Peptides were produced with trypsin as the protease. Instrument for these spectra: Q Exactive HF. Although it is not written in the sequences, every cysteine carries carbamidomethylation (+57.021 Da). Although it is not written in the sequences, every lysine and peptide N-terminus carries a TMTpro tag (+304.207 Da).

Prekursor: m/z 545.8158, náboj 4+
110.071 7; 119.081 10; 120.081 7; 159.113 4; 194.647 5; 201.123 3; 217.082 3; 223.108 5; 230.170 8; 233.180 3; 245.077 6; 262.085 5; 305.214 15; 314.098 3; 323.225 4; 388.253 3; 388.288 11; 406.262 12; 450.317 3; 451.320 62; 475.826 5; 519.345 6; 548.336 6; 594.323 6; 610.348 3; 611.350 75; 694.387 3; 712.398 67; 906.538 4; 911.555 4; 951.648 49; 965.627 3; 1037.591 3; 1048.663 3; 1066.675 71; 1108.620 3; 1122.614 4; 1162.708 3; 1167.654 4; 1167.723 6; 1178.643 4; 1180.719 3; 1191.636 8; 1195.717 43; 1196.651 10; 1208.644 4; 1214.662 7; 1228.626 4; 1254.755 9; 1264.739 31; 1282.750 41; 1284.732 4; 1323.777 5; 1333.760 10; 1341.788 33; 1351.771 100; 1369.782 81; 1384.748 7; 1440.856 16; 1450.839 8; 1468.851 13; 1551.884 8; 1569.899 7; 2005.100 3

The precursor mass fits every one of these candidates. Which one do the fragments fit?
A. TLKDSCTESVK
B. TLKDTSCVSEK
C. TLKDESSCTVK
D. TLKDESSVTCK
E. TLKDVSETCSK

Answer: D, TLKDESSVTCK. Count of matched b and y ions: 5 for A, 7 for B, 8 for C, 12 for D and 5 for E.

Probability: 99%
Labelled peaks: 1351.771 is b7-H2O; 1369.782 is b7; 611.350 is y2; 1066.675 is b4; 712.398 is y3; 451.320 is y1; 951.648 is b3; 1195.717 is b5; 1282.750 is b6; 1341.788 is a7; 1264.739 is b6-H2O; 1440.856 is a8; 305.214 is whole tag; 1468.851 is b8; 406.262 is b1; 1254.755 is a6; 1450.839 is b8-H2O; 1551.884 is b9-H2O; 1569.899 is b9; 245.077 is internal-DE; 548.336 is internal-KD; 519.345 is b2; 1167.723 is a5; 594.323 is y2-NH3; 262.085 is internal-TC; 201.123 is internal-VT; 217.082 is internal-ES; 694.387 is y3-H2O; 1048.663 is b4-H2O